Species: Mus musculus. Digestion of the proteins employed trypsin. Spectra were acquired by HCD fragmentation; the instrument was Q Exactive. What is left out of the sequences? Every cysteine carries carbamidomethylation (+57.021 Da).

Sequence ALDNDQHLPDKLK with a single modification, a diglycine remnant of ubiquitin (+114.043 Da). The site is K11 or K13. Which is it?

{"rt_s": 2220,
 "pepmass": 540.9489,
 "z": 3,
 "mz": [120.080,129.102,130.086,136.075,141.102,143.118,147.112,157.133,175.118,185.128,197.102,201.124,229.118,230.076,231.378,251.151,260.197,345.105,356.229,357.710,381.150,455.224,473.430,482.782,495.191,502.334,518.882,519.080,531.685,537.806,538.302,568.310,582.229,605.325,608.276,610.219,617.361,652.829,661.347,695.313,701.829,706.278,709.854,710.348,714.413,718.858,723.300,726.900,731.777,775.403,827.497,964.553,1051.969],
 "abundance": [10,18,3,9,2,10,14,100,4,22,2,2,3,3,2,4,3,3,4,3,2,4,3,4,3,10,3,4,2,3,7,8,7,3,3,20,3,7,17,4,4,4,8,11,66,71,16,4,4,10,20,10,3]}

The evidence from y1 at 147.112 and y2 at 260.197 fits K11 and not K13. It is on K11, making the peptide ALDNDQHLPDK(+114.04)LK.

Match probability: 0.99
Peak assignments: 129.102 y1-H2O; 130.086 y1-NH3; 147.112 y1; 157.133 a2; 185.128 b2; 201.124 int(LD-CO); 229.118 int(LD); 230.076 int(DN); 251.151 int(HL); 260.197 y2; 345.105 int(DND); 356.229 int(K(+114.04)L); 357.710 y5++; 381.150 int(DQH); 455.224 int(PDK(+114.04)); 482.782 y7++; 495.191 int(NDQH); 502.334 y3; 537.806 y8-H2O++; 538.302 y8-NH3++; 568.310 int(LPDK(+114.04)); 617.361 y4; 652.829 y10-NH3++; 661.347 y10++; 709.854 y11-H2O++; 710.348 y11-NH3++; 714.413 y5; 718.858 y11++; 775.403 y12++; 827.497 y6; 964.553 y7